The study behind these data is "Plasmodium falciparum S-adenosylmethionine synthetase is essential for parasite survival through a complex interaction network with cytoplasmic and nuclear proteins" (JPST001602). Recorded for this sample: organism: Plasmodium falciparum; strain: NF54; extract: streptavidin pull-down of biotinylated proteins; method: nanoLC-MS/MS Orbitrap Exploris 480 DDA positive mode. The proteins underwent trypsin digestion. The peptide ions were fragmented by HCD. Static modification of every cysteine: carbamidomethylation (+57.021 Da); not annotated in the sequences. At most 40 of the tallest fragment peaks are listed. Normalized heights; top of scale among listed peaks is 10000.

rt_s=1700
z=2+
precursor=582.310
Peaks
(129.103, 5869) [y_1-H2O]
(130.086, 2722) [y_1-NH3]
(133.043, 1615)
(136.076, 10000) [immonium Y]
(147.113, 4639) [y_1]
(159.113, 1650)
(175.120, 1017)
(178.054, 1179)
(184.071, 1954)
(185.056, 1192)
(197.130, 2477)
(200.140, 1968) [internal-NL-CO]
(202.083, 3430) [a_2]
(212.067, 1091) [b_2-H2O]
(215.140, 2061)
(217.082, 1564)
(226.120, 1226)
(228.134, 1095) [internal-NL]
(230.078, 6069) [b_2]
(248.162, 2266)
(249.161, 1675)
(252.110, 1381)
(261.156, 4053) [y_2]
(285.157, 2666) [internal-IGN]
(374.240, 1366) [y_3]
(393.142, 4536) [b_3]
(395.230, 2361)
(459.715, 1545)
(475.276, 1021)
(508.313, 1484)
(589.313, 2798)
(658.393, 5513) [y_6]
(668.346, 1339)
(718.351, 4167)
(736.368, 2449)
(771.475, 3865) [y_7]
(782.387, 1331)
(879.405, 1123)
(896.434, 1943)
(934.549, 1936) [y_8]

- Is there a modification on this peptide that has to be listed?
  No modifications to list.

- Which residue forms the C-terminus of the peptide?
  K, that is, lysine.

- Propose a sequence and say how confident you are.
  NDYIGNLINK - 99%

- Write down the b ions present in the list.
  b2 and b3.